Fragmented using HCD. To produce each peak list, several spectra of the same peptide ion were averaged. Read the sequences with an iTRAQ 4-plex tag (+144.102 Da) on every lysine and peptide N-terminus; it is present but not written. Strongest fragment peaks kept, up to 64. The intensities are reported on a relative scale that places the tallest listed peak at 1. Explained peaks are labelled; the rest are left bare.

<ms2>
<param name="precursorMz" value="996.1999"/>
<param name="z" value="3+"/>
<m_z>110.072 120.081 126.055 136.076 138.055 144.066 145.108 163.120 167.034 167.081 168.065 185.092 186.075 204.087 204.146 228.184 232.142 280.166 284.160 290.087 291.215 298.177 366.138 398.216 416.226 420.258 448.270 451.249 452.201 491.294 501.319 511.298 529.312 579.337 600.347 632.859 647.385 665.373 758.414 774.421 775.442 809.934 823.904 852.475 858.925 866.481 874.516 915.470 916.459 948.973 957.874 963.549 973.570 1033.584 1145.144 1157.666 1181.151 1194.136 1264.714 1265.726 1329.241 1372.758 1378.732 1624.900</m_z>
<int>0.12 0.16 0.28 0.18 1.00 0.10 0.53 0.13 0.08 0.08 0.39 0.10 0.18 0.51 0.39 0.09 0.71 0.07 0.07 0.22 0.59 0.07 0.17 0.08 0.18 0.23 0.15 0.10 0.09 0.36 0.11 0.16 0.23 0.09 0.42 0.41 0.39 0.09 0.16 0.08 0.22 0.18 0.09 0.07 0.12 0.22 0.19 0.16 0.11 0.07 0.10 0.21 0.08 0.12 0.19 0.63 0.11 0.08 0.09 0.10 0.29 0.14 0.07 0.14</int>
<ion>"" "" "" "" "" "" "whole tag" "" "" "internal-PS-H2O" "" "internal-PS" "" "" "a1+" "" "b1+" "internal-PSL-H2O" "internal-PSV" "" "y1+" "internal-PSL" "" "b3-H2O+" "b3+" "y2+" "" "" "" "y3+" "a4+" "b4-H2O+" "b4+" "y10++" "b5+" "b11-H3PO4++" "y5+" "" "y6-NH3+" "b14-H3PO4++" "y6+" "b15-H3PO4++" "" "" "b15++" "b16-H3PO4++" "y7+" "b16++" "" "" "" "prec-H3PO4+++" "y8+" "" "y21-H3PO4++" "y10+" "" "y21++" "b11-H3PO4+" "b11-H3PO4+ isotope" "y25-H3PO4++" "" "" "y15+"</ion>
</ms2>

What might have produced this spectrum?
* SPSLAPTQRLS[Phospho]PGEALPSVVQGVAEK (85%)
* SPSLAPT[Phospho]QRLSPGEALPSVVQGVAEK (10%)
The peaks do not settle the modification site.